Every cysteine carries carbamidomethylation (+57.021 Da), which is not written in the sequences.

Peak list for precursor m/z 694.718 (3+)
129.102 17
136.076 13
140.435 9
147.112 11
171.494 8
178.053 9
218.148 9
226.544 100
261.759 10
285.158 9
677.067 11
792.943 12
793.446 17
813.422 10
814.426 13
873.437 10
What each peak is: 147.112 y1; 218.148 y2; 813.422 y7; 792.943 y15^2; 129.102 a2; 793.446 y15^2+i
Sequence: VGQNVTGVVTSVKPFGFFAK (90%)
Elemental formula: C98H152N24O26
Calculated mass: 2081.1310 Da
Bond coverage: 4 of 19
Order not shown by the fragments: V1-V5, T6-K13, P14-F18

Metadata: The origin of the sample is Fervidobacterium changbaicum. Enzyme: trypsin. Instrument of acquisition: Orbitrap Exploris 480.